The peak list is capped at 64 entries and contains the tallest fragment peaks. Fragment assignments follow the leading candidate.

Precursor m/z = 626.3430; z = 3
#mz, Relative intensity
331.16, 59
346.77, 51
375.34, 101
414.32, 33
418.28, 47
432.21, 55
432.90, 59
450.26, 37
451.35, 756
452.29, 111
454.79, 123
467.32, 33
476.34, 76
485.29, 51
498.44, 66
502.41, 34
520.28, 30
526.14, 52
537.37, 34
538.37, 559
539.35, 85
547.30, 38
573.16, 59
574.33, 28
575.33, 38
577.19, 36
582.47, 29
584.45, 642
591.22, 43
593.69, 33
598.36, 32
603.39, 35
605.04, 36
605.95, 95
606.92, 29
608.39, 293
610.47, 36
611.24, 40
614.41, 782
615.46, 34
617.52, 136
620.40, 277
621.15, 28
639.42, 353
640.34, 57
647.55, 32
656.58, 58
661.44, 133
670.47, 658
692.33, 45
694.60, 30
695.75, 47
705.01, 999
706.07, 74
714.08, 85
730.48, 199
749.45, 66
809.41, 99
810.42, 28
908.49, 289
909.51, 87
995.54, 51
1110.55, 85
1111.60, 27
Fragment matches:
451.35 → y1 +K(+304.21)
538.37 → y2 +S
639.42 → y3 +T
485.29 → y7^2
730.48 → y11^2
418.28 → b1 +(+304.21)-L
547.30 → b2 +E
809.41 → b4 +FD
908.49 → b5 +V
454.79 → b5^2
995.54 → b6 +S
1110.55 → b7 +D
584.45 → b8^2 +G
670.47 → b10^2 +AT
714.08 → b11^2 +S
749.45 → y5-H2O
661.44 → b10-H2O^2
705.01 → b11-H2O^2
452.29 → y1+i
539.35 → y2+i
640.34 → y3+i
810.42 → b4+i
909.51 → b5+i
1111.60 → b7+i
Best match: (+304.21)-LEFDVSDGATSK(+304.21)
Est. probability: 99%
Runners-up: none
Mods: a TMTpro tag on the N-terminus and a TMTpro tag on K12
Formula: C70[13C]14H135N15[15N]4O28
Theoretical neutral mass: 1876.0075 Da
Explained intensity: 64%
Bonds covered: 10 of 11
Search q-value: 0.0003
Measured neutral mass: 1876.007 Da

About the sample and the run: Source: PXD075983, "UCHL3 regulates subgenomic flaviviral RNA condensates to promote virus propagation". Species of origin: Homo sapiens. Sample conditions: strain: HEK293; material: streptavidin pulldown of cell lysate; extract: biotinylated proteins (BASU proximity labelling, streptavidin enrichment); mixed conditions: ZIKV sfRNA-BoxB or control RNA motif, Zika virus or mock infection. The proteins had been digested by trypsin. Run on Q Exactive HF, fragmented with CID. Expect fragment mass errors of up to 0.5 m/z.